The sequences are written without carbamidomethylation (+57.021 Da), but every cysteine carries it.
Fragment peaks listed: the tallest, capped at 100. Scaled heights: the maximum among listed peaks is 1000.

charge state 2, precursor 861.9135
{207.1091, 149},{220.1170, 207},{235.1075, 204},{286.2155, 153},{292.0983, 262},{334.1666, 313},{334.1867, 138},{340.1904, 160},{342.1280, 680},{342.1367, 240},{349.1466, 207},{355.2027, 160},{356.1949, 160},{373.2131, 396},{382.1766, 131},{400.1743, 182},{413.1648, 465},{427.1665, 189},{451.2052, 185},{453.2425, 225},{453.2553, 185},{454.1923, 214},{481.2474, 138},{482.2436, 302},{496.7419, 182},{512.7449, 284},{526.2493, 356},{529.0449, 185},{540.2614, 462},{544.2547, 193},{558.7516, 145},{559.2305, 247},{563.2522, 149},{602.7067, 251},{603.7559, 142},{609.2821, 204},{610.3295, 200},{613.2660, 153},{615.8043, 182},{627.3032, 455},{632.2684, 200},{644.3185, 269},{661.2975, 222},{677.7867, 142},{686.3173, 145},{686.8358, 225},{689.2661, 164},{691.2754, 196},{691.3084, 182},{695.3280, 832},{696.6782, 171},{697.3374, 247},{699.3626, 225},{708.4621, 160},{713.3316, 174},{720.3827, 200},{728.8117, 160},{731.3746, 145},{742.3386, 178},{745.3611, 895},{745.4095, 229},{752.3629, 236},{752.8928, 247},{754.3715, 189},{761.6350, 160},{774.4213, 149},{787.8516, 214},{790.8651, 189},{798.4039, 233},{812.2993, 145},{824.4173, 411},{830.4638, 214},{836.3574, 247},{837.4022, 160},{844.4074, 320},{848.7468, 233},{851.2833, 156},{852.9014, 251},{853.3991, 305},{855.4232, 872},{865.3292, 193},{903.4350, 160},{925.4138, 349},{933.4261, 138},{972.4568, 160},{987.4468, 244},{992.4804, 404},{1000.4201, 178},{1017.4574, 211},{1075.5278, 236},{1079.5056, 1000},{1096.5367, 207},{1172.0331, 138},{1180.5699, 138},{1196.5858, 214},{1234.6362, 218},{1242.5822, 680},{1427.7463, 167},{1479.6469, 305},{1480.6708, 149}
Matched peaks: 207.11: a2 | 235.11: b2 | 355.20: y3-H2O | 373.21: y3 | 481.25: b4 | 496.74: y8++ | 512.74: b9++ | 540.26: y9++ | 644.32: b5 | 686.32: y11-H2O++ | 695.33: y11++ | 713.33: b6-H2O | 798.40: y6 | 837.40: y7-H2O | 852.90: precursor-H2O++ | 853.40: precursor-NH3++ | 855.42: y7 | 925.41: b8 | 992.48: y8 | 1079.51: y9 | 1242.58: y10 | 1479.65: b12
Shortlist:
1. SFVFYSHGVYYEPK: secure
Modifications: none | Formula: C85H111N17O22 | Mass error: +2.0 ppm | Share of listed intensity explained: 32% | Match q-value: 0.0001 | Observed mass: 1721.812 Da | Residues whose order the peaks leave open: S1-F2, P13-K14

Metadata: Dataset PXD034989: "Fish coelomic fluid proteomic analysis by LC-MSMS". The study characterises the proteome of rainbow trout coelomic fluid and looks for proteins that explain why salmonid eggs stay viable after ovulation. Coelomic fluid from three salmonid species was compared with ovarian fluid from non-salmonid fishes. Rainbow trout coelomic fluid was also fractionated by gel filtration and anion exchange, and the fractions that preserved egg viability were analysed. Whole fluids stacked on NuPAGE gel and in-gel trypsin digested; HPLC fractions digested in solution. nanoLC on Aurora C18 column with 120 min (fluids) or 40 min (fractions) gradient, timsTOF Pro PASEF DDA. Protease: trypsin. Instrument used: timsTOF Pro.